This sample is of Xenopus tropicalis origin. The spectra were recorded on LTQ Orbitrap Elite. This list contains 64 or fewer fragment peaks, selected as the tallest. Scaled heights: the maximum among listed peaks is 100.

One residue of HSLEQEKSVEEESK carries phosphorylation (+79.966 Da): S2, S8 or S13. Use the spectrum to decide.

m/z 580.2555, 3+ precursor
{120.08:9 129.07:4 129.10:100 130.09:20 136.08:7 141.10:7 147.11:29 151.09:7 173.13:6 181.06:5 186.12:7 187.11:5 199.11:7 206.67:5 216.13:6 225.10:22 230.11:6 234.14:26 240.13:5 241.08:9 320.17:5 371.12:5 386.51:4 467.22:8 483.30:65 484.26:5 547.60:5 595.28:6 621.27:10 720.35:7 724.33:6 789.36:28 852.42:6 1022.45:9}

Modification site S8, peptide HSLEQEKS(ph)VEEESK. Looking at y2 at 234.14, y5 at 621.27 and y6 at 720.35, the match is with S8, not with S13. Fits S8, not S2: b2 at 225.10, b4 at 467.22 and b5 at 595.28.

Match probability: 0.99
Fragment matches: y1-H2O at 129.10; y1-NH3 at 130.09; y1 at 147.11; y2-H2O at 216.13; b2 at 225.10; y2 at 234.14; b3-H2O at 320.17; b4 at 467.22; p-H3PO4 3+ at 547.60; b5 at 595.28; y5 at 621.27; y6 at 720.35; b6 at 724.33; y7-H3PO4 at 789.36; b7 at 852.42